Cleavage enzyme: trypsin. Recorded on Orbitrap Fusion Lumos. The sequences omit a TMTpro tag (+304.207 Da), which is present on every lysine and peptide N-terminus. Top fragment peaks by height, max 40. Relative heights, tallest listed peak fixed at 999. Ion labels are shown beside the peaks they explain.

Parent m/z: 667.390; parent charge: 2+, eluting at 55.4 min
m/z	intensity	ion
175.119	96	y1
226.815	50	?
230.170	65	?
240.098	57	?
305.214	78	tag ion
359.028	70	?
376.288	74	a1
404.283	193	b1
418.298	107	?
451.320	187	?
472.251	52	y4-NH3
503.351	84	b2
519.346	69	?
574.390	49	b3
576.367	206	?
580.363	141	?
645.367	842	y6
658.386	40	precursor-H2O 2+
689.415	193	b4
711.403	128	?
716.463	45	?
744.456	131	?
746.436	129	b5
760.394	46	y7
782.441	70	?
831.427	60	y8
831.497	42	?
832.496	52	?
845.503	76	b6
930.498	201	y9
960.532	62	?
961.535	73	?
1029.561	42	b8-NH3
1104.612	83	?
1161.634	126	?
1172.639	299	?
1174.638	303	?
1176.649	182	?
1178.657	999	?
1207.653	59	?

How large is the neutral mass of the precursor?
With 1.00728 as the proton mass, (m/z − 1.00728) × 2 = 1332.765 Da.

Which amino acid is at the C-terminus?
Arginine (R).

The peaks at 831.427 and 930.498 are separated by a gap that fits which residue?
Observed 99.071, residue mass 99.068, matched to valine (V).

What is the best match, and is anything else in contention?
VVADGVNSLR [99%]
Further peaks fit a co-eluting peptide: LTGPASEQQAMEK, 3+, precursor 666.70. Ions: 451.320 is y1; 519.346 is b2; 576.367 is b3; 580.363 is y2; 711.403 is y3; 744.456 is b5; 782.441 is y4; 960.532 is b7